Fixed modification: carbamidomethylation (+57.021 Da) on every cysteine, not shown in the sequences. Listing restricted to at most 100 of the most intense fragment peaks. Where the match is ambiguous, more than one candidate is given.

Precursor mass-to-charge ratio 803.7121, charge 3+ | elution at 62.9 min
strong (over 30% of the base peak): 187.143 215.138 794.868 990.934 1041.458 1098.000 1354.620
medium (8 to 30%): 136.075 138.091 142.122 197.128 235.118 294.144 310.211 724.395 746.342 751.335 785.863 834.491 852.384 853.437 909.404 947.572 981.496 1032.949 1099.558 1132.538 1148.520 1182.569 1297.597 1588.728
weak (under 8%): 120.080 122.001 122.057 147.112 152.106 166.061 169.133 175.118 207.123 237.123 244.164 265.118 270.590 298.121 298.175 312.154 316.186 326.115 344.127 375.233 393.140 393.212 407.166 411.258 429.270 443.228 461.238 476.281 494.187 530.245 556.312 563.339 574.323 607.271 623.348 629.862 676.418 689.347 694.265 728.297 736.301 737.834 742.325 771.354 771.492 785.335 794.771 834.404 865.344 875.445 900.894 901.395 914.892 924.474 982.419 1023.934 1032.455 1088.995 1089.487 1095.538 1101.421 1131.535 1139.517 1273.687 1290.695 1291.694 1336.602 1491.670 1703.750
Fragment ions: 120.080 [imm F]; 136.075 [imm Y]; 175.118 [y(1)]; 187.143 [a(2)]; 197.128 [b(2)-H2O]; 207.123 [internal PH-CO]; 215.138 [b(2)]; 235.118 [internal PH]; 237.123 [internal TY-CO]; 265.118 [internal TY]; 298.175 [internal TIT-H2O]; 310.211 [b(3)-H2O]; 316.186 [internal TIT]; 375.233 [y(3)]; 393.140 [internal YND]; 407.166 [internal DPHG]; 411.258 [b(4)-H2O]; 429.270 [b(4)]; 476.281 [y(4)]; 494.187 [internal TYND]; 574.323 [b(5)-H2O]; 623.348 [y(5)]; 689.347 [b(6)-NH3]; 724.395 [y(6)]; 737.834 [y(14)-NH3++]; 746.342 [y(14)++]; 785.863 [y(15)-H2O++]; 794.868 [y(15)++]; 852.384 [y(16)++]; 853.437 [y(7)]; 900.894 [y(17)-NH3++]; 901.395 [y(17)-NH3++ 13C]; 909.404 [y(17)++]; 924.474 [y(8)]; 981.496 [y(9)]; 982.419 [y(18)-NH3++]; 990.934 [y(18)++]; 1032.455 [y(19)-H2O++]; 1032.949 [y(19)-NH3++]; 1041.458 [y(19)++]; 1088.995 [y(20)-H2O++]; 1089.487 [y(20)-NH3++]; 1095.538 [y(10)]; 1098.000 [y(20)++]; 1139.517 [y(21)-H2O++]; 1148.520 [y(21)++]; 1182.569 [y(11)]; 1297.597 [y(12)]; 1336.602 [y(13)-H2O]; 1354.620 [y(13)]; 1491.670 [y(14)]; 1588.728 [y(15)]; 1703.750 [y(16)]
ID: ITITYNDPHGDSNGAETFTSIR
Estimated probability: 99%
Mods: none | Elemental formula: C103H157N29O38 | Calculated mass: 2408.1244 Da | Matched intensity: 77% | Bond coverage: 20 of 21 | Neutral mass: 2408.114 Da | Specificity: one end was not made by the enzyme

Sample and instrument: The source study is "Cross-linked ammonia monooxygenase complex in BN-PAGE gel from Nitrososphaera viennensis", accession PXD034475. Species: Nitrososphaera viennensis EN76. Recorded for this sample: strain: EN76; material: membrane protein complex (ammonia monooxygenase band); treatment: DSSO cross-linking; medium: freshwater medium with ammonium chloride and pyruvate, continuous culture; extract: DDM membrane extract, BN-PAGE band 7. Peptides were generated by digestion with trypsin. Spectra from Q Exactive HF, fragmentation method HCD.